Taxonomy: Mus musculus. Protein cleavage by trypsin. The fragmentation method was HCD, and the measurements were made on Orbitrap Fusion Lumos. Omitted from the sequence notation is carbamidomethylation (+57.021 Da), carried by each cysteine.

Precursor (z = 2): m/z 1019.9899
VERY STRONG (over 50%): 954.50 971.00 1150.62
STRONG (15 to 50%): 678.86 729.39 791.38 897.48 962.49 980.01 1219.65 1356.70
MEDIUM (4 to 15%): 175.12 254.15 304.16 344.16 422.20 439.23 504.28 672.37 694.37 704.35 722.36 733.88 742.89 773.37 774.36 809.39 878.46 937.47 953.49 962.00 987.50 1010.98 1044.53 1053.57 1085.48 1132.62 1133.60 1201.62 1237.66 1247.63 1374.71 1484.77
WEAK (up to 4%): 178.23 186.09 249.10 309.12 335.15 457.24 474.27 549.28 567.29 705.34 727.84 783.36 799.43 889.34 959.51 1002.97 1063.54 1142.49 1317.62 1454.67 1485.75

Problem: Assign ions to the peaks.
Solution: 175.12 (y_1) | 186.09 (b_2) | 254.15 (internal-PVG) | 304.16 (y_2) | 344.16 (b_4) | 439.23 (b_5-H2O) | 457.24 (b_5) | 504.28 (y_4) | 567.29 (b_6-H2O) | 672.37 (y_6) | 678.86 (y_14-H3PO4(2+)) | 694.37 (a_7) | 704.35 (b_7-H2O) | 705.34 (b_7-NH3) | 722.36 (b_7) | 727.84 (y_14(2+)) | 729.39 (y_7) | 742.89 (y_15-H3PO4(2+)) | 783.36 (y_15-NH3(2+)) | 791.38 (b_8-H3PO4) | 799.43 (y_16-H3PO4(2+)) | 878.46 (y_18-H3PO4(2+)) | 897.48 (y_9) | 937.47 (y_10-NH3) | 954.50 (y_10) | 971.00 (precursor-H3PO4(2+)) | 987.50 (b_10-H3PO4) | 1010.98 (precursor-H2O(2+)) | 1044.53 (b_11-H3PO4) | 1053.57 (y_11) | 1085.48 (b_10) | 1132.62 (y_12-H2O) | 1133.60 (y_12-NH3) | 1142.49 (b_11) | 1150.62 (y_12) | 1219.65 (y_13-H3PO4) | 1317.62 (y_13) | 1356.70 (y_14-H3PO4) | 1454.67 (y_14) | 1484.77 (y_15-H3PO4)

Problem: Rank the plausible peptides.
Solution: GQGTLQHS[Phospho]PVGPAGPASIER [0.99]

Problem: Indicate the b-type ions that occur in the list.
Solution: b2, b4, b5, b7, b10 and b11.

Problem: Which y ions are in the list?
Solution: y1, y2, y4, y6, y7, y9, y10, y11, y12, y13 and y14.

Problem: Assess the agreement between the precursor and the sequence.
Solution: Error in ppm: +0.9 (calculated m/z 1019.9889).